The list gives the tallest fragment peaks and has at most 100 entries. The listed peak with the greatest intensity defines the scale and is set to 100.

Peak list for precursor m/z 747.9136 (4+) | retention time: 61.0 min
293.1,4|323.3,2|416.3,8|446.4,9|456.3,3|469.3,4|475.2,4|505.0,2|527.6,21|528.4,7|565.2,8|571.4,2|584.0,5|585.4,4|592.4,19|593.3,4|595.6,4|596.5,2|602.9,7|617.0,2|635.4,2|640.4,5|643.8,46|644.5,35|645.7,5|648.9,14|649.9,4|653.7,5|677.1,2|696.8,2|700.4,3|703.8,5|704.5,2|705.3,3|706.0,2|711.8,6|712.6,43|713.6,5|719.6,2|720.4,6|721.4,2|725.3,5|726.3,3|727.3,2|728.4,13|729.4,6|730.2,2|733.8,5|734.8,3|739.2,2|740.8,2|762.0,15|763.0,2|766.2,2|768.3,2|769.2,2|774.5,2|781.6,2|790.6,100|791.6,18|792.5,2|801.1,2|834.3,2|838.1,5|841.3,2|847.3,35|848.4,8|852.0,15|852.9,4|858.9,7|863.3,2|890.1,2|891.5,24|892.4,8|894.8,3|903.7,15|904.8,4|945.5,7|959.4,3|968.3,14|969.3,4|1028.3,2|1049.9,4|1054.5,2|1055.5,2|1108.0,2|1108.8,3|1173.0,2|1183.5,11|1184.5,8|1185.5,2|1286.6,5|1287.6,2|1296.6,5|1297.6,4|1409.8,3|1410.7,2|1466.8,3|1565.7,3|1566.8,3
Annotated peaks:
* 774.5 = y4
* 643.8 = y10^2
* 712.6 = y11^2
* 762.0 = y12^2
* 790.6 = y13^2
* 527.6 = y13^3
* 847.3 = y14^2
* 565.2 = y14^3
* 903.7 = y15^2
* 968.3 = y16^2
* 416.3 = b2
* 728.4 = b5
* 891.5 = b6
* 446.4 = b6^2
* 1054.5 = b7
* 1183.5 = b8
* 592.4 = b8^2
* 1296.6 = b9
* 648.9 = b9^2
* 1409.8 = b10
* 1466.8 = b11
* 852.0 = b13^2
* 729.4 = b5+i
* 892.4 = b6+i
* 1184.5 = b8+i
* 1297.6 = b9+i
* 1410.7 = b10+i
Assignment: (+229.16)-SVPTNYYELLGVHPGASAEEIK(+229.16)R
Estimated confidence: confident
Modifications: a TMT 6/10/11-plex tag on the N-terminus and a TMT 6/10/11-plex tag on K22
Error: +4.4 ppm
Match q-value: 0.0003
Source protein: DnaJ homolog subfamily C member 4 (Dnajc4, Q9D844)
Protein's organism: Mus musculus

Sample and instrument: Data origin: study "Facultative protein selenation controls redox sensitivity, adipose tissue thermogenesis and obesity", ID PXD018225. The sample originates from Mus musculus. Peptides were generated by digestion with trypsin. Fragmentation by CID; spectra measured on LTQ Orbitrap Velos. MS2 resolution: low (0.5 m/z tolerance).